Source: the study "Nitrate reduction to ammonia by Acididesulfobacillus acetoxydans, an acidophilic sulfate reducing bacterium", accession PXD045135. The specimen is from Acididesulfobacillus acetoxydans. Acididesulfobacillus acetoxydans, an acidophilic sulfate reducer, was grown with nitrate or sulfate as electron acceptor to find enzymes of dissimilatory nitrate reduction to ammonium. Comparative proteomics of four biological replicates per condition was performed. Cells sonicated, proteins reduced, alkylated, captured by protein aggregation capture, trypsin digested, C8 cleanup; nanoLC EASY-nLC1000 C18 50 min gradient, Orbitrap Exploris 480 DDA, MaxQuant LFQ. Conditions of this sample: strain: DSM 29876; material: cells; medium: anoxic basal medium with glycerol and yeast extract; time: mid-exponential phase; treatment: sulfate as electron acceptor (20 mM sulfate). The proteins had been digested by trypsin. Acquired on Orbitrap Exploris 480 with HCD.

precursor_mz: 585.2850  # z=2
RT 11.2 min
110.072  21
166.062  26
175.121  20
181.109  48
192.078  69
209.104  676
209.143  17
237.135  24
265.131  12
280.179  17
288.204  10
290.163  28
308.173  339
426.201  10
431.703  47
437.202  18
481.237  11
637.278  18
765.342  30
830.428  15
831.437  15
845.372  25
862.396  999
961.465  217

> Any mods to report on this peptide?
None.

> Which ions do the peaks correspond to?
110.072 imm(H); 175.121 y1; 181.109 a2; 209.104 b2; 237.135 int. HV; 280.179 a3; 290.163 b3-H2O; 308.173 b3; 426.201 int. PQAE; 431.703 y7++; 437.202 y3; 481.237 y8++; 637.278 y5; 765.342 y6; 845.372 y7-NH3; 862.396 y7; 961.465 y8

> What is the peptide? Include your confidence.
AHVPQAEMMR, very high, 99%

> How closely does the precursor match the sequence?
Calculation gives m/z 585.2813, hence an error of +6.2 ppm.